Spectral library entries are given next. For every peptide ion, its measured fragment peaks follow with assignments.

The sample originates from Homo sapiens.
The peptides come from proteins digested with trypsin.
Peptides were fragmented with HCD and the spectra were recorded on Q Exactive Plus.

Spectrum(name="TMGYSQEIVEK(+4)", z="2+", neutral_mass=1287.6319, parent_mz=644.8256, mz=[134.1113,136.0760,151.1381,157.0974,157.1329,161.0744,173.0924,173.1288,185.0932,185.1284,189.0691,193.0973,201.0876,201.1232,205.1007,216.0979,221.0920,229.1180,233.0952,238.1605,258.1089,262.1704,272.1282,280.1812,290.1171,314.1722,344.2243,345.1416,379.2497,385.2088,425.1851,441.2083,458.2278,470.3042,472.2831,492.3326,547.2131,557.2913,559.3160,565.2249,621.3828,632.2614,634.3269,640.3858,650.3217,658.3868,678.3100,732.3970,747.4125,748.4153,749.4320,750.4195,777.3810,791.4189,836.4666,847.4850,904.5065,975.5392,999.5284,1038.5465,1055.5526,1056.5520,1087.5536,1187.5831], intensity=[4,15,7,100,10,2,4,4,6,14,2,10,7,4,91,5,4,3,26,4,3,6,6,8,19,9,5,9,14,10,3,2,6,3,6,9,3,2,4,7,7,4,8,3,3,8,6,2,4,5,7,3,4,20,29,4,3,4,10,3,5,66,2,3], assignment=["y1-NH3","immonium Y","y1","","","int(MG-CO)","","","","","int(MG)","int(GY-CO)","","int(VE-CO)","a2","int(SQ)","int(GY)","int(VE)","b2","","int(QE)","y2-H2O","","y2","b3","","","int(SQE)","y3","","","","int(SQEI)","","","y4","","","","","y5","","","","","","","","","","y6","","","","y7","","","","y8","y9-H2O","","y9","","y10"])
ID confidence: high

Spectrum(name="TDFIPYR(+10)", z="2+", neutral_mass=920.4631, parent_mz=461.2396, mz=[101.0713,102.0554,105.0707,120.0699,120.0810,121.0650,129.0547,129.0663,136.0760,145.0612,145.0979,147.0653,167.0822,171.0766,173.0566,173.1291,175.1193,185.0931,185.1275,189.0873,193.0359,198.0310,201.1243,204.1353,212.1036,215.1394,217.0818,220.0172,233.1000,233.1287,233.1644,233.9975,235.1083,243.1344,248.0118,249.0179,261.0156,261.1237,261.1602,263.1030,311.1690,330.1678,331.1863,346.1394,348.1920,351.2042,359.0282,364.1519,417.2493,427.2220,429.0900,431.2314,444.2444,445.1193,445.2442,558.3293,564.3140,661.3628,679.3414,704.4033,705.3967,790.3783,808.3848,820.4225], intensity=[4,5,8,4,78,4,4,14,10,4,9,3,7,23,4,5,7,7,24,28,4,3,6,3,6,11,50,3,7,5,15,5,4,5,3,4,5,5,4,4,4,6,7,4,4,5,13,16,4,22,7,4,6,3,100,28,12,10,13,3,56,3,17,16], assignment=["","","","","immonium F","","","","immonium Y","","","","","","","","","","y1","a2","","","","","","","b2","","","int(PY-CO)","int(FI-CO)","","int(DF-CO)","","","","","int(PY)","int(FI)","int(DF)","","","","b3-H2O","y2","","","b3","","","","","","","y3","y4","","","","","y5","","","y6"])
ID confidence: high

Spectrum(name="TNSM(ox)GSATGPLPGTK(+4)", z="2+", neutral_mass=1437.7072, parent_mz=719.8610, mz=[155.0818,155.1270,173.0920,174.0552,175.1081,185.0928,203.1033,216.0977,235.0755,256.1294,256.1748,278.1145,303.1298,306.1089,320.1722,348.1664,349.1694,357.2223,371.1558,372.1572,389.1454,406.2602,407.1559,458.1666,460.1844,485.2831,556.3165,561.2492,616.3980,627.3604,633.2433,644.2852,662.2968,673.4200,675.2900,680.2578,701.3088,711.3528,739.3419,774.4761,787.3423,803.3418,808.3192,825.4205,845.5004,889.4176,896.4587,932.5423,960.4539,967.4832,980.3683,989.5597,1031.4938,1068.5352,1069.5526,1111.4047,1112.4292,1132.5385,1136.6008,1168.4308,1173.4951,1223.6276,1237.4962,1265.4900], intensity=[35,9,17,79,12,12,12,27,10,11,10,11,11,46,13,56,71,15,20,21,23,100,33,13,10,11,12,11,11,14,66,15,12,28,14,14,40,10,22,28,20,21,17,20,24,29,29,12,34,16,33,45,22,21,9,16,9,18,10,34,14,11,11,14], assignment=["","","","","","","","b2","","int(TGP)","","","b3","","","","","","","","","y4","","","","","","","y6","","","","","y7","","","","parent-NH3(2+)","","y8","","","","","y9","","","y10","","","","y11","","","","","","","y12","","","y13","",""])
ID confidence: high